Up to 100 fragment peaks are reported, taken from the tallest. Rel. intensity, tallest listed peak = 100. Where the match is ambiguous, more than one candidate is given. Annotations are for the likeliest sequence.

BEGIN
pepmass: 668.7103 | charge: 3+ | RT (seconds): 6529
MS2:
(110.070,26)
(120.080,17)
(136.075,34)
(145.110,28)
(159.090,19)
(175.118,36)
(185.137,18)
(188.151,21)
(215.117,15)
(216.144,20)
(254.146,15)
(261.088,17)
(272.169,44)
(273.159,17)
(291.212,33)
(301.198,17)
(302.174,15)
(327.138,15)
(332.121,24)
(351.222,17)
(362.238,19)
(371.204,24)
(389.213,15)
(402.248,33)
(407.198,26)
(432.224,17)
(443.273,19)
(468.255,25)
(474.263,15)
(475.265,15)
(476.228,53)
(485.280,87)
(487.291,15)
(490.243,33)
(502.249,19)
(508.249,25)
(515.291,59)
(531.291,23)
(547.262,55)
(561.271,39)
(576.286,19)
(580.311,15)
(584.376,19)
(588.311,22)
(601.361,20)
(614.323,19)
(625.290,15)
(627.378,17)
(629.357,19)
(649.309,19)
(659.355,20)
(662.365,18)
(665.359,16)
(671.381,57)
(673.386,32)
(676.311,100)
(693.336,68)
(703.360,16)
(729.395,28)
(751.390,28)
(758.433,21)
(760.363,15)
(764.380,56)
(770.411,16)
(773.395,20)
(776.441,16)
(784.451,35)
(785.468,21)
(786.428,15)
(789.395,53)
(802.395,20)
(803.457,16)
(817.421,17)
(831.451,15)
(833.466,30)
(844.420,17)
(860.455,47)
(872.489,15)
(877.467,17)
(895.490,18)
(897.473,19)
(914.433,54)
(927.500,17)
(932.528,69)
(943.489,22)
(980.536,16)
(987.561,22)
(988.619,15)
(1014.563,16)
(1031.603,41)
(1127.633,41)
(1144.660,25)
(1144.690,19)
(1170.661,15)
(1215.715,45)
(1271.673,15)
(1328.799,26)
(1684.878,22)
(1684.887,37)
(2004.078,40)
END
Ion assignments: 175.118 y(1) | 432.224 y(3) | 561.271 y(4) | 833.466 y(5) | 932.528 y(6) | 1031.603 y(7) | 1144.690 y(8) | 1215.715 y(9) | 1328.799 y(10) | 216.144 b(1) | 476.228 b(3) | 547.262 b(4) | 676.311 b(5) | 789.395 b(6) | 1014.563 y(7)-NH3 | 1127.633 y(8)-NH3 | 188.151 a(1) | 145.110 whole tag
ID: [iTRAQ4plex]-AMEAEIALVVK[iTRAQ4plex]EQER
Estimated probability: 0.99
Close rivals: none found
Formula: C81[13C]6H150N22[15N]2O27S
Calculated mass: 2003.0965 Da
Error: +6.3 ppm
Intensity explained: 26%
Bond coverage: 12 of 14
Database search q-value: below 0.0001
Source protein: 5-methyltetrahydropteroyltriglutamate--homocysteine methyltransferase (metE, B5ELU7)
Position in protein: 489-503
Protein's organism: Acidithiobacillus ferrooxidans
Stretches of unproven order: M2-E3, Q13-E14

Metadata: The sample under study is from Acidithiobacillus ferrooxidans ATCC 53993. Experimental condition: strain: ATCC 53993; material: cells; itraq mix: control (114), adapted to 100 mM CdSO4 (115), 60 min shock in 75 mM CdSO4 (116). Digestion protease: trypsin. Analysis was carried out on TripleTOF 5600.